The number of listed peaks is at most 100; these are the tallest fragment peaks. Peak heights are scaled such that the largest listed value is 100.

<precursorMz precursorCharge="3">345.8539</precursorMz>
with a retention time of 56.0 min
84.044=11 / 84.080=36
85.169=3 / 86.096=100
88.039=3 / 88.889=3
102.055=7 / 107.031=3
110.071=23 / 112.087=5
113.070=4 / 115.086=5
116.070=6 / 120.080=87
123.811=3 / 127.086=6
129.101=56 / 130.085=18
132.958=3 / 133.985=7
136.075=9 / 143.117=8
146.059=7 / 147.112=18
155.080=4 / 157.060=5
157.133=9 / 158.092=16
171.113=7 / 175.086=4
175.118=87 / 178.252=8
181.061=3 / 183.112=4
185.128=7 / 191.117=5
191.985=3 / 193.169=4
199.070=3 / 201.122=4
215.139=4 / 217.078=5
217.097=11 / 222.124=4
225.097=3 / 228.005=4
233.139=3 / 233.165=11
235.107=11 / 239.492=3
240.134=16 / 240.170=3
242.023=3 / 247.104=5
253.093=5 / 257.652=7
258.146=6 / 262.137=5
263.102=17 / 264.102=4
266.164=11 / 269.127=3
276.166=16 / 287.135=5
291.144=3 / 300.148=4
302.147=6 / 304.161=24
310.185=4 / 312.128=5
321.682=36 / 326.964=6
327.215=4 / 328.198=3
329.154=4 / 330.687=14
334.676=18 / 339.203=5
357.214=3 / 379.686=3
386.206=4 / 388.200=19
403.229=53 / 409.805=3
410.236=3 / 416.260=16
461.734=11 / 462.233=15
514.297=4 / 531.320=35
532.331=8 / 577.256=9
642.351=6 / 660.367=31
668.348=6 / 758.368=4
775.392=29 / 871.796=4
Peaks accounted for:
84.044: immonium E-H2O
84.080: immonium K-NH3
86.096: immonium L/I
88.039: immonium D
102.055: immonium E
112.087: immonium R-NH3
120.080: immonium F
158.092: y1-NH3
175.118: y1
233.165: a2
235.107: FD-CO internal
240.134: EK-H2O internal
257.652: y4-NH3^2+
258.146: EK internal
263.102: FD internal
266.164: y4^2+
287.135: y2-NH3
304.161: y2
321.682: y5-H2O^2+
330.687: y5^2+
339.203: EKV-H2O internal
357.214: EKV internal
379.686: y6-NH3^2+
386.206: y3-NH3
388.200: y6^2+
403.229: y3
461.734: y7^2+
514.297: y4-NH3
531.320: y4
642.351: y5-H2O
660.367: y5
758.368: y6-NH3
775.392: y6
Suggested sequence: IFDEKVER 0.99
Molecular formula: C46H74N12O15
Calculated monoisotopic mass: 1034.5397 Da
Precursor error: +0.2 ppm
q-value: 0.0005

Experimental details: Sample conditions: organism: Saccharomyces cerevisiae. For digestion, trypsin was used. Ion dissociation was performed by HCD.